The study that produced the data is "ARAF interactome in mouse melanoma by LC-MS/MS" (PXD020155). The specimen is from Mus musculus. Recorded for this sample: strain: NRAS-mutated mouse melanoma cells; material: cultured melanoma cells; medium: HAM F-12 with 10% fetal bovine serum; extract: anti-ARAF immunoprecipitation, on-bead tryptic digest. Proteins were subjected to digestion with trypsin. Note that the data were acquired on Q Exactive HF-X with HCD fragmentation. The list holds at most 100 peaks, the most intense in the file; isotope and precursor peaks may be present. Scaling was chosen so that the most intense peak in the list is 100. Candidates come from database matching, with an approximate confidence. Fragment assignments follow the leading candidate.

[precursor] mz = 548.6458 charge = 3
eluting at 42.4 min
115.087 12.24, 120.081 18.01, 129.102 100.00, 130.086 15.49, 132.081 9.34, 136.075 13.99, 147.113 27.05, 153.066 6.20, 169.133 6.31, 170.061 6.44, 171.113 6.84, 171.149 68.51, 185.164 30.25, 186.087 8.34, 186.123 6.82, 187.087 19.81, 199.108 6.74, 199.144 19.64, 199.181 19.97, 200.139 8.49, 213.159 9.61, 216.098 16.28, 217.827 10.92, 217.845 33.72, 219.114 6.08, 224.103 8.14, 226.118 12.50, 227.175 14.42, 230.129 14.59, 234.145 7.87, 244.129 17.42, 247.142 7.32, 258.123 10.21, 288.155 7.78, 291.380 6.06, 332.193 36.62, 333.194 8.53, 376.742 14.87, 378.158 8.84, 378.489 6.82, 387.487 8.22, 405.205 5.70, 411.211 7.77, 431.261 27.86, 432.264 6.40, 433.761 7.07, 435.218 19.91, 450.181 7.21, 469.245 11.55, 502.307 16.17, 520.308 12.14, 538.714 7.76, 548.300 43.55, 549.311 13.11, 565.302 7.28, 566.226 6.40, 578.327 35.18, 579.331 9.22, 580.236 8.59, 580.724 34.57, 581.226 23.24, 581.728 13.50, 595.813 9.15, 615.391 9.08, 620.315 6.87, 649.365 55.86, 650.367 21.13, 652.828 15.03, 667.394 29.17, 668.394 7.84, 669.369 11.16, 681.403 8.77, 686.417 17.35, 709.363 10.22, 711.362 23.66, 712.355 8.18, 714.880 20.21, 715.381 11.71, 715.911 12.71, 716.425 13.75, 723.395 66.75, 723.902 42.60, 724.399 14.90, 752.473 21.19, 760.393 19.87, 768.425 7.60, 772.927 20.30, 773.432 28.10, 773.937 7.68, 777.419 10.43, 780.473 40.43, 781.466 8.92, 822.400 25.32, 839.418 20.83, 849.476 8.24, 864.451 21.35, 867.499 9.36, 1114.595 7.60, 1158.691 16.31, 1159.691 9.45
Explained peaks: y1+ +K = 147.11; y3+ +GQ = 332.19; y4+ +V = 431.26; y5+ +F = 578.33; y6+ +A = 649.37; y7+ +Q = 777.42; y8+ +S = 864.45; y14++ = 723.40; y15++ +V = 772.93; b2+ +VV = 199.14; b7+ = 667.39; b8+ +L = 780.47; b9+ +S = 867.50; y1-H2O+ = 129.10; y1-NH3+ = 130.09; y7-NH3+ = 760.39; y11-NH3+ = 1114.60; y14-NH3++ = 714.88; a2+ = 171.15; a8+ = 752.47; imm. F = 120.08; y3+ iso1 = 333.19; y4+ iso1 = 432.26; y5+ iso1 = 579.33; y6+ iso1 = 650.37; b7+ iso1 = 668.39; y14-NH3++ iso1 = 715.38; y14++ iso1 = 723.90; y14++ iso2 = 724.40; y15++ iso1 = 773.43; y15++ iso2 = 773.94
Best candidate: VVTRGPGLSQAFVGQK
Assignment confidence: 99%
Close rivals: none in contention
Mods: none; Chemical formula: C73H122N22O21; Theoretical neutral mass: 1642.9155 Da; Mass error: +0.0 ppm; Explained intensity: 49%